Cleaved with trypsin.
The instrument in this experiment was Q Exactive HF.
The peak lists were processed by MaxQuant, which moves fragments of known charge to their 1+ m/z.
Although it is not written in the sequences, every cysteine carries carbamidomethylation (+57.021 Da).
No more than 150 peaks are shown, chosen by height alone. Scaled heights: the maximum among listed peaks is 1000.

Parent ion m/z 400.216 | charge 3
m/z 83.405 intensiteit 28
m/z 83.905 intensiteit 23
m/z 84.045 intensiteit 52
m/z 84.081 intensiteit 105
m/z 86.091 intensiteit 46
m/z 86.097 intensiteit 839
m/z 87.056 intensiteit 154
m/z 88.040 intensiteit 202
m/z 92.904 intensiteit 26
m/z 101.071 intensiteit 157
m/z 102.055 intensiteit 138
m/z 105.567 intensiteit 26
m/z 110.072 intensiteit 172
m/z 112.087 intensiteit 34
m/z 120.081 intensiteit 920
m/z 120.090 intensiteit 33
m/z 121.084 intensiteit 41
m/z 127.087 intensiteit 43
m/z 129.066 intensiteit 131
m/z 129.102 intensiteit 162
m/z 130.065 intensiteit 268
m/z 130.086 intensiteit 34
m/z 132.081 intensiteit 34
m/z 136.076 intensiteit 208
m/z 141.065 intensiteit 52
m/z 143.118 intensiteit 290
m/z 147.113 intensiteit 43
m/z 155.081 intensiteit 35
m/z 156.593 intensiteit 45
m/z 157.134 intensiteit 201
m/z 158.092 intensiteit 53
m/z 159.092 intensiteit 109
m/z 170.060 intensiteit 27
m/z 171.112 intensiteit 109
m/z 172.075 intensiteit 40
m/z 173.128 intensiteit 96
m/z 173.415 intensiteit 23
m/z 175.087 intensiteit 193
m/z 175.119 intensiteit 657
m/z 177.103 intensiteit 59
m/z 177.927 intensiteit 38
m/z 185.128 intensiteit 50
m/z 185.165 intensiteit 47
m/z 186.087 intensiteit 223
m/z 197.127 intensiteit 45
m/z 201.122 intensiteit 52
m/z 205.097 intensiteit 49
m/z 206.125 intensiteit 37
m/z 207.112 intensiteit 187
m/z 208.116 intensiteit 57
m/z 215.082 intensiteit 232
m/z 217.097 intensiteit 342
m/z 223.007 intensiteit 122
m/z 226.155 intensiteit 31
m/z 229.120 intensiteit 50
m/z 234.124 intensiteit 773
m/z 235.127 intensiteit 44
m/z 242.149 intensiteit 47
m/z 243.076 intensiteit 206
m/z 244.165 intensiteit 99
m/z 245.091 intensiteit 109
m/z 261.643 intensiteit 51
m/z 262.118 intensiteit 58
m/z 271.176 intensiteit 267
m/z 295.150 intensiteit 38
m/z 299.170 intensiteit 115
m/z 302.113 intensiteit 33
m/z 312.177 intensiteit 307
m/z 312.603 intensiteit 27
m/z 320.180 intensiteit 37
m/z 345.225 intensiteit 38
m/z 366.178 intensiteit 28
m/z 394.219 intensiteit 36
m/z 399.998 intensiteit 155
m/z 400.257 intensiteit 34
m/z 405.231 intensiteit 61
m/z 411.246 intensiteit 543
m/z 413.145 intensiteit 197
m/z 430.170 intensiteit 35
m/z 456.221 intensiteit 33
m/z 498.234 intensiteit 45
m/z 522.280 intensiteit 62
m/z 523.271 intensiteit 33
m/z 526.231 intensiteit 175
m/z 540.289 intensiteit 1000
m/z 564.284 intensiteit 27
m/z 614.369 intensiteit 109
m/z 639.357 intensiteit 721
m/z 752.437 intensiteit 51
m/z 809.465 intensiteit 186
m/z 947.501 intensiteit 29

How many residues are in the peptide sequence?
11 residues in total.

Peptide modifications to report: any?
No modifications to list.

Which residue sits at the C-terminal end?
That is arginine (R).

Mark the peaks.
175.119,y(1) +R
312.177,y(2) +H
156.593,y(2) 2+
411.246,y(3) +V
206.125,y(3) 2+
540.289,y(4) +E
639.357,y(5) +V
320.180,y(5) 2+
752.437,y(6) +L
809.465,y(7) +G
405.231,y(7) 2+
262.118,b(2) +NF
158.092,y(1)-NH3
295.150,y(2)-NH3
522.280,y(4)-H2O
523.271,y(4)-NH3
261.643,y(4)-H2O 2+
245.091,b(2)-NH3
302.113,b(3)-NH3
430.170,b(5)-NH3
87.056,a(1)
234.124,a(2)
394.219,precursor-H2O 3+
101.071,internal-GA-CO
129.066,internal-GA
143.118,internal-GL-CO
171.112,internal-GL
177.103,internal-FG-CO
186.087,internal-GAG
201.122,internal-VE-CO
205.097,internal-FG
229.120,internal-VE
242.149,internal-AGL
299.170,internal-GAGL
366.178,internal-EVH
84.045,Imm-E-H2O
86.097,Imm-L/I
102.055,Imm-E
110.072,Imm-H
112.087,Imm-R-NH3
120.081,Imm-F
121.084,Imm-F isotope
235.127,a(2) isotope

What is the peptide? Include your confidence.
NFGAGLVEVHR (prob. 99%)

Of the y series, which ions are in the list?
y1, y2, y3, y4, y5, y6 and y7.

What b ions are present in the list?
b2.